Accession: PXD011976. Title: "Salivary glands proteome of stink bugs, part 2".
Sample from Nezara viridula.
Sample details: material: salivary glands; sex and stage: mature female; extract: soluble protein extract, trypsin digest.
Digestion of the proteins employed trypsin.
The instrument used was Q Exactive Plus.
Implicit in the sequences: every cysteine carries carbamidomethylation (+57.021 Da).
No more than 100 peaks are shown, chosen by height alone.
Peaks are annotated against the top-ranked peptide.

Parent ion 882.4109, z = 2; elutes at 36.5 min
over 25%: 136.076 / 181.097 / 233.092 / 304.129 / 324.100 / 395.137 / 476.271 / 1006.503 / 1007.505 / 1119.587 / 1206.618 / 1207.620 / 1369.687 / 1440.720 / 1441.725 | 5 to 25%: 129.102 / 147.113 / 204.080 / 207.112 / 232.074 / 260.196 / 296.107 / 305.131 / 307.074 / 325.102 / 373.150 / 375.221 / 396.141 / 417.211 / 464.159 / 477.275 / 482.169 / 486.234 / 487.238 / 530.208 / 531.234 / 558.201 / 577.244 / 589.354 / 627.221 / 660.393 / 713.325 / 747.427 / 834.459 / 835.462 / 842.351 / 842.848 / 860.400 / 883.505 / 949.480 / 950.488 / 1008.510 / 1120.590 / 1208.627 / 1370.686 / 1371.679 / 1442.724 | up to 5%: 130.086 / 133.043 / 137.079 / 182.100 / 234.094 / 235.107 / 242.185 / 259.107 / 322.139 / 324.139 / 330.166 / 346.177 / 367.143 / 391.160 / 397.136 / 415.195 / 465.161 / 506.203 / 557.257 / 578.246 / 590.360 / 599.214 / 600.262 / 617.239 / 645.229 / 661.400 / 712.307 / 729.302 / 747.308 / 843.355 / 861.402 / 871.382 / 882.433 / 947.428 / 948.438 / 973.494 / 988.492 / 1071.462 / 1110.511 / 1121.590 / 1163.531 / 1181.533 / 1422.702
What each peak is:
ion	m/z
y1 +K	147.113
y2 +L	260.196
y3 +D	375.221
y4 +T	476.271
y5 +I	589.354
y6 +A	660.393
y7 +S	747.427
y8 +S	834.459
y9 +D	949.480
y10 +G	1006.503
y11 +I	1119.587
y12 +S	1206.618
y13 +Y	1369.687
y14 +A	1440.720
b2 +YC	324.100
b3 +A	395.137
b4 +Y	558.201
b5 +S	645.229
y1-18	129.102
y1-17	130.086
y2-18	242.185
y10-18	988.492
y14-18	1422.702
b5-18	627.221
a2	296.107
a3	367.143
a4	530.208
a5	617.239
int CA-28	204.080
int AY-28	207.112
int CA	232.074
int AY	235.107
int AYS-18	304.129
int AYS	322.139
int ITD	330.166
int CAYS	482.169
imm(C(cam))	133.043
imm(Y)	136.076
imm(Y) M+1	137.079
int AYS-18 M+1	305.131
b2 M+1	325.102
b3 M+1	396.141
y4 M+1	477.275
y5 M+1	590.360
y6 M+1	661.400
y8 M+1	835.462
y9 M+1	950.488
y10 M+1	1007.505
y10 M+2	1008.510
y11 M+1	1120.590
y11 M+2	1121.590
y12 M+1	1207.620
y12 M+2	1208.627
y13 M+1	1370.686
y13 M+2	1371.679
y14 M+1	1441.725
y14 M+2	1442.724
Likeliest peptide: YCAYSIGDSSAITDLK
Estimated probability: 99%
Mods: only the fixed ones
Mass error: -0.6 ppm
Intensity explained: 80%
Bond coverage: 14 of 15
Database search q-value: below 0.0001
Source protein: Signal recognition particle subunit SRP68 (NEZAVI_LOCUS1134, A0A9P0E4R7)
Location: 217-232
Protein's organism: Nezara viridula
Precursor neutral mass: 1762.807 Da
Stretches of unproven order: Y1-C2